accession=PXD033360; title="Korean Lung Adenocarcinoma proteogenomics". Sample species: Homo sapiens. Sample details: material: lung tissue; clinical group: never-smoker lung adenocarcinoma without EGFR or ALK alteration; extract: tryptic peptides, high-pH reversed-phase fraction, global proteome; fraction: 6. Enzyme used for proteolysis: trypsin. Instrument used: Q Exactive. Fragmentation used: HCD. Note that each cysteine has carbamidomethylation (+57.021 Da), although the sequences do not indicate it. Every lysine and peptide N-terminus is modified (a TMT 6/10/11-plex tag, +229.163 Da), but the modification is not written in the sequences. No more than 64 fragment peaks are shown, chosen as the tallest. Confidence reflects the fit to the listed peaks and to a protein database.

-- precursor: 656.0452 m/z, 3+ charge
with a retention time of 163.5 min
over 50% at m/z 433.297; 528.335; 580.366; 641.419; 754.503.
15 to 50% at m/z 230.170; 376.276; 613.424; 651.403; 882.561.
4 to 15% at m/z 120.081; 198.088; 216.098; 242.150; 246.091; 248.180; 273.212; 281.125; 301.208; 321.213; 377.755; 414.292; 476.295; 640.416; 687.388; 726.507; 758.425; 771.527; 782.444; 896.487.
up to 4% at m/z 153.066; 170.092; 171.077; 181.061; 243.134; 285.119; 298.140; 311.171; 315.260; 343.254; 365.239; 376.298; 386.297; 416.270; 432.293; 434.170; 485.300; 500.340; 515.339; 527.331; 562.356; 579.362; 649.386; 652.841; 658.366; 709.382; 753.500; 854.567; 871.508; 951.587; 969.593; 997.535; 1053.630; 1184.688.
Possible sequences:
* ALNILQSTNMAFGK, very strong
Modified residues: only the fixed ones
Precursor mass error: +0.7 ppm
Explained intensity: 84%
Bond coverage: 13 of 13
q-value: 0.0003
Species: Homo sapiens
Measured neutral mass: 1965.114 Da
Residues the ladder does not order: none
Annotation: 376.276 is y1 | 433.297 is y2 | 580.366 is y3 | 651.403 is y4 | 782.444 is y5 | 896.487 is y6 | 997.535 is y7 | 301.208 is b1 | 414.292 is b2 | 528.335 is b3 | 641.419 is b4 | 754.503 is b5 | 882.561 is b6 | 969.593 is b7 | 1184.688 is b9 | 416.270 is y2-NH3 | 562.356 is y3-H2O | 951.587 is b7-H2O | 273.212 is a1 | 386.297 is a2 | 500.340 is a3 | 613.424 is a4 | 726.507 is a5 | 854.567 is a6 | 198.088 is internal QS-H2O | 216.098 is internal QS | 242.150 is internal LQ | 246.091 is internal NM | 434.170 is internal STNM | 120.081 is immonium F | 230.170 is cleaved tag